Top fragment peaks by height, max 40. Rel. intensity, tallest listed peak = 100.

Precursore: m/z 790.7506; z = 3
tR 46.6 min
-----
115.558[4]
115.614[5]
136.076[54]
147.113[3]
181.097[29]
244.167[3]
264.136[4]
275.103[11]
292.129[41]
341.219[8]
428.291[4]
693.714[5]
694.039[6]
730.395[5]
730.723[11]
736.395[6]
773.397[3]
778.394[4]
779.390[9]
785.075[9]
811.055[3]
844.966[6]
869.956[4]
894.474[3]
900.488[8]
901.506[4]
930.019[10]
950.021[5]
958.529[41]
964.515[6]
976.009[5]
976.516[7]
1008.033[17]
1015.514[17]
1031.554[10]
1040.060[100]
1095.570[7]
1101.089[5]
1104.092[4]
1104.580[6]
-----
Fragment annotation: 1040.06 -> y20++; 136.08 -> imm(Y); 292.13 -> b2; 958.53 -> y19++; 1015.51 -> b19++; 275.10 -> b2-NH3; 930.02 -> y18++; 1031.55 -> y20-NH3++; 785.08 -> precursor-NH3+++; 341.22 -> y3; 1095.57 -> y21-NH3++; 736.40 -> y21+++; 844.97 -> y16++; 950.02 -> y19-NH3++; 693.71 -> y20+++; 1104.09 -> y21++; 264.14 -> a2; 901.51 -> y17++; 244.17 -> y2; 147.11 -> y1
Interpretation: YQYGGLNSGRPVTPPRTANPPK, 90%
PTMs: none | Molecular formula: C105H164N32O31 | Monoisotopic mass: 2369.2240 Da | Mass error: +2.5 ppm | Explained intensity: 71% | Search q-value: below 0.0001 | From protein: Serine/threonine-protein phosphatase PP1-beta catalytic subunit (Ppp1cb, P62141) | Organism: Mus musculus | Observed mass: 2369.230 Da | Order not fixed by the main ion series: N7-N19

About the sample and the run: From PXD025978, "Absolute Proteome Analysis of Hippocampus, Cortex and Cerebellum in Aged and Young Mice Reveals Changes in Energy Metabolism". Species: Mus musculus. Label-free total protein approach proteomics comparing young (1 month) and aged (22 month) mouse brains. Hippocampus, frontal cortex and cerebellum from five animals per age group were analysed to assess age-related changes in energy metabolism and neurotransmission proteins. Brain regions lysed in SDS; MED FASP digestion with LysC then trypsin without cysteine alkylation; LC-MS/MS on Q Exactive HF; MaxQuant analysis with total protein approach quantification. Experimental condition: strain: C57BL/10J; extract: SDS lysate, MED FASP LysC and trypsin digest. Proteolytic enzyme: trypsin. Fragmentation was carried out by HCD, with Q Exactive HF as the instrument.